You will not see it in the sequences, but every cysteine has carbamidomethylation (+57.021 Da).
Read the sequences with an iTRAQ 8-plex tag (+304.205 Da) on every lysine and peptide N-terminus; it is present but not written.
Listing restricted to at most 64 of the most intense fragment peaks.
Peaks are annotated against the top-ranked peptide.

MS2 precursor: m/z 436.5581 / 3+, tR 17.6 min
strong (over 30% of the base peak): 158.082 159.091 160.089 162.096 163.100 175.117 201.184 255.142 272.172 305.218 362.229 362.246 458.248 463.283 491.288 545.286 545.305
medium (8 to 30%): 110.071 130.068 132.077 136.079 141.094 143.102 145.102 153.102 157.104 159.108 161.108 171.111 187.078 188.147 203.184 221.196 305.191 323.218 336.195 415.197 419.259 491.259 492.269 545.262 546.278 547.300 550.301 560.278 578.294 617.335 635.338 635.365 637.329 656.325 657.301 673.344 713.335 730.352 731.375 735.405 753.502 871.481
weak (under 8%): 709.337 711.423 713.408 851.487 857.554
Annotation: 175.117 is y1 +R, 272.172 is y2 +P, 458.248 is y3 +W, 545.286 is y4 +S, 673.344 is y5 +Q, 730.352 is y6 +G, 362.229 is b1 +G, 635.338 is b4 +ESG, 255.142 is y2-NH3, 656.325 is y5-NH3, 713.335 is y6-NH3, 463.283 is a2, 159.091 is immonium W
Interpretation: GESGQSWPR (confidence 99%)
Modified residues: only the fixed ones
Calculated monoisotopic mass: 1306.6573 Da
Error: -3.7 ppm
Bond coverage: 7 of 8
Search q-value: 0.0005
Taxon: Felis catus
Observed mass: 1306.652 Da
Order taken from the database: E2-S3

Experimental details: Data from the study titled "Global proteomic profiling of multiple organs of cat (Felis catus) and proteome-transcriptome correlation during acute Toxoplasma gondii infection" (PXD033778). organism=Felis catus. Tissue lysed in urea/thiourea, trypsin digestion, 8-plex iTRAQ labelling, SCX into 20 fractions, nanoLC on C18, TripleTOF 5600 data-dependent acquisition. Conditions of this sample: time: 7 days post-infection. The digestion used trypsin. Measured on TripleTOF 5600.